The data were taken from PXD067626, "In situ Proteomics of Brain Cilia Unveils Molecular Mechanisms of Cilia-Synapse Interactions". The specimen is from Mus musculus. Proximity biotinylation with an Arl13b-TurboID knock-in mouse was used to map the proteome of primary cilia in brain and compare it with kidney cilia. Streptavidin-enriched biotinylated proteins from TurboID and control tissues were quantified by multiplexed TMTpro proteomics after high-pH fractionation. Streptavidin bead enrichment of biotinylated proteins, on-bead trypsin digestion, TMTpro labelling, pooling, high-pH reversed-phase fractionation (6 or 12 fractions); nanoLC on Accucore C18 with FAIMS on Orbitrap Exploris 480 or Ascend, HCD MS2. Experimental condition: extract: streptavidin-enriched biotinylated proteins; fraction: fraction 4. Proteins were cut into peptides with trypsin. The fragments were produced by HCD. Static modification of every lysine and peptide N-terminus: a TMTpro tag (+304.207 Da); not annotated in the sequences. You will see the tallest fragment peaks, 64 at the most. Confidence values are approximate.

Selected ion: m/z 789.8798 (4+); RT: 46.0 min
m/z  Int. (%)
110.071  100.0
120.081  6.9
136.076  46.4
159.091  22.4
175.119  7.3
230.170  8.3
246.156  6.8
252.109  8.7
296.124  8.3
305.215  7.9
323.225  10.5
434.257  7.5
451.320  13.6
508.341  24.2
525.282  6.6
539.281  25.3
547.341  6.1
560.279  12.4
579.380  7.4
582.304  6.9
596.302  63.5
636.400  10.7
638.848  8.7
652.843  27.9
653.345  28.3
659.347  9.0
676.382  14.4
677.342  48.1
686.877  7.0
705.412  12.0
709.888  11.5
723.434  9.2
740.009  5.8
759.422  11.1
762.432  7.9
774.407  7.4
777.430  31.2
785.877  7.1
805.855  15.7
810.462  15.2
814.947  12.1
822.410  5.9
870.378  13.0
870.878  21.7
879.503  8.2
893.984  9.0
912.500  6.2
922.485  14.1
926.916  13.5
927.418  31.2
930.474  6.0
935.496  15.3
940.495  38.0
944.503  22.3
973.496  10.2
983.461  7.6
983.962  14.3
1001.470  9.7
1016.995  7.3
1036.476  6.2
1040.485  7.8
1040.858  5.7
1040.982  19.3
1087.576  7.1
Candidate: EIETYHNLLEGGQEDFESSGAGK with a calcium ion in place of two protons (+37.947 Da); the site is not settled
Match probability: 90%
Source protein: Keratin, type I cytoskeletal 9 (KRT9, P35527)
Interpreted peaks: 110.071 -> Imm-H | 120.081 -> Imm-F | 136.076 -> Imm-Y | 252.109 -> int(HN) | 305.215 -> whole tag | 434.257 -> b1 | 451.320 -> y1 | 508.341 -> y2 | 539.281 -> b6^2+ | 547.341 -> b2 | 579.380 -> y3 | 596.302 -> b7^2+ | 636.400 -> y4 | 652.843 -> b8^2+ | 653.345 -> b8^2+ isotope | 676.382 -> b3 | 723.434 -> y5 | 759.422 -> b4-H2O | 777.430 -> b4 | 805.855 -> y13^2+ | 810.462 -> y6 | 822.410 -> b12-NH3^2+ | 870.378 -> y14^2+ | 870.878 -> y14^2+ isotope | 912.500 -> a5 | 922.485 -> b5-H2O | 926.916 -> y15^2+ | 940.495 -> b5 | 983.461 -> y16^2+ | 983.962 -> y16^2+ isotope | 1016.995 -> b15^2+ | 1040.485 -> y17^2+